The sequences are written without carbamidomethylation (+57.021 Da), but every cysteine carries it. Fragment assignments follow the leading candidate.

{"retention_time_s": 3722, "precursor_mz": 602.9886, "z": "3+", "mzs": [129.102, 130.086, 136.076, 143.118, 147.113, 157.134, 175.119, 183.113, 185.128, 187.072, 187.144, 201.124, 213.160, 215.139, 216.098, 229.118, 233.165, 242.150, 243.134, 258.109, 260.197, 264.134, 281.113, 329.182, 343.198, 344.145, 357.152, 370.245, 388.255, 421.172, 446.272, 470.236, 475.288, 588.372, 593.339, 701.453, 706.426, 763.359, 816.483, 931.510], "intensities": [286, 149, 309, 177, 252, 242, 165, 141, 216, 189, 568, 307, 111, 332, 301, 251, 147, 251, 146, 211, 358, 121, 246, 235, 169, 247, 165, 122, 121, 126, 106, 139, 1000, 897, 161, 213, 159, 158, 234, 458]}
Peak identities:
* 147.113 = y1 +K
* 260.197 = y2 +L
* 388.255 = y3 +Q
* 475.288 = y4 +S
* 588.372 = y5 +L
* 701.453 = y6 +L
* 816.483 = y7 +D
* 931.510 = y8 +D
* 215.139 = b2 +TL
* 343.198 = b3 +Q
* 763.359 = b7
* 129.102 = y1-H2O
* 130.086 = y1-NH3
* 370.245 = y3-H2O
* 187.144 = a2
* 157.134 = internal AL-CO
* 183.113 = internal LS-H2O
* 185.128 = internal AL
* 187.072 = internal GE
* 201.124 = internal LS
* 216.098 = internal SQ
* 229.118 = internal LD
* 242.150 = internal LQ
* 258.109 = internal GEA
* 329.182 = internal LSQ
* 344.145 = internal LDD
* 421.172 = internal YGEA
* 136.076 = imm Y
Matches:
1. TLQYGEALDDLLSQLK (high)
Precursor error: +1.6 ppm
Bonds covered: 11 of 15
From protein: Dihydroorotate dehydrogenase (quinone) (pyrD, B6ELD1)
Location: 183-198
Species: Aliivibrio salmonicida

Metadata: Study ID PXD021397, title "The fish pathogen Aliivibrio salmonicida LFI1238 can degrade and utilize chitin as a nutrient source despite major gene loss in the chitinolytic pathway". The sample was sourced from Aliivibrio salmonicida LFI1238. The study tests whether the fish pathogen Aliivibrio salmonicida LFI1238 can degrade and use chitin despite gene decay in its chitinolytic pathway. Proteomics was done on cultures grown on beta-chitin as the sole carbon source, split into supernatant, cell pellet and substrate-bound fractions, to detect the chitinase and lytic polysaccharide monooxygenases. The sample: strain: LFI1238; medium: minimal medium with 1% beta-chitin as sole carbon source; time: mid-exponential phase. The proteins underwent trypsin digestion. Measured on Q Exactive (HCD).